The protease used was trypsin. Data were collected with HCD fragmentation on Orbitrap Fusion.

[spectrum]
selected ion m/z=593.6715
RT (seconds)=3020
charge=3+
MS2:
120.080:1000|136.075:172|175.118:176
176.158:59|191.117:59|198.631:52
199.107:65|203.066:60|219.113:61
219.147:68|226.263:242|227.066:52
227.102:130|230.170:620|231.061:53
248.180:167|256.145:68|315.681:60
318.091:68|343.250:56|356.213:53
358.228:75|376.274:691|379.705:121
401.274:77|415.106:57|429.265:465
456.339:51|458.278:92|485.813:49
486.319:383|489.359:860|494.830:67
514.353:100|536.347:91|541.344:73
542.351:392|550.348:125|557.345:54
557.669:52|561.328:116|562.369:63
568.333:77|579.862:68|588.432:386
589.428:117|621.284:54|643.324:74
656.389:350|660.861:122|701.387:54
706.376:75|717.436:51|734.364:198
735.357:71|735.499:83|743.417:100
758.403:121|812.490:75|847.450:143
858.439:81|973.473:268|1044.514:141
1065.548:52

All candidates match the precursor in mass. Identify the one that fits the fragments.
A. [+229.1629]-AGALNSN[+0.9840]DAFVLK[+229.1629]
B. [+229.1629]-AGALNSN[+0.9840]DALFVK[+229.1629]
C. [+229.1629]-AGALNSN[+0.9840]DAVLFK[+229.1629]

Answer: A ([+229.1629]-AGALNSN[+0.9840]DAFVLK[+229.1629]). Match counts for b and y ions: 12 for A, 10 for B and 10 for C.

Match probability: 0.98
Interpreted peaks: {"Imm-F": 120.080, "y2+": 489.359, "y1+": 376.274, "cleaved tag": 230.170, "b3+": 429.265, "b4+": 542.351, "y3+": 588.432, "b5+": 656.389, "b8+": 973.473, "b9+": 1044.514, "a4+": 514.353, "b6+": 743.417, "y4+": 735.499, "b7+": 858.439, "a3+": 401.274, "b2+": 358.228, "int(SN[+0.9840]D)": 318.091, "int(AF)": 219.113, "int(SN[+0.9840])": 203.066, "int(AF-CO)": 191.117, "int(N[+0.9840]D)": 231.061}